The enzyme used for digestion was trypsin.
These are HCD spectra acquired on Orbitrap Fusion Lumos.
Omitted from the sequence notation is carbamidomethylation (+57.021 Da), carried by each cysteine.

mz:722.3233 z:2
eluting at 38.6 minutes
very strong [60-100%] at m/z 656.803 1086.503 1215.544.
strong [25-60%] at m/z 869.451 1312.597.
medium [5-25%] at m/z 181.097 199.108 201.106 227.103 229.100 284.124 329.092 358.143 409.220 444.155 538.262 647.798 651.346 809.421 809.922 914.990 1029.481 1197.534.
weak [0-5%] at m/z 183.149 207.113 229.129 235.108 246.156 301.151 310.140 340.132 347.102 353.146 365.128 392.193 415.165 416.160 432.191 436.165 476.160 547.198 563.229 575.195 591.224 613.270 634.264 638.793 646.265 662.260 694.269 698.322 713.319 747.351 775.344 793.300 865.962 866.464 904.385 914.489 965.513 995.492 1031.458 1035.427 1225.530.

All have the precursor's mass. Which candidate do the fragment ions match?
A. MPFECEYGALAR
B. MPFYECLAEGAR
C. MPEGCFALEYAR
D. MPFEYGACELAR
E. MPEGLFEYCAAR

Answer: C (MPEGCFALEYAR). Ion matches (b and y): 5 for A, 5 for B, 16 for C, 5 for D and 9 for E.

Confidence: 99%
What each peak is:
ion	m/z
internal-PE-CO	199.11
a2+	201.11
internal-YA-CO	207.11
internal-PE	227.10
b2+	229.10
y2-NH3+	229.13
internal-YA	235.11
y2+	246.16
internal-PEG	284.12
internal-EGC-H2O	329.09
b3-H2O+	340.13
internal-EGC	347.10
b3+	358.14
internal-GCF	365.13
y3-NH3+	392.19
y3+	409.22
b4+	415.17
internal-GCFA	436.17
internal-PEGC	444.16
y4+	538.26
a5+	547.20
b5+	575.20
internal-PEGCF	591.22
y11-H2O++	647.80
y5+	651.35
y11++	656.80
internal-PEGCFA	662.26
prec-H2O++	713.32
b7+	793.30
y7+	869.45
y8+	1029.48
b9+	1035.43
y9+	1086.50
y10-H2O+	1197.53
y10+	1215.54
y11+	1312.60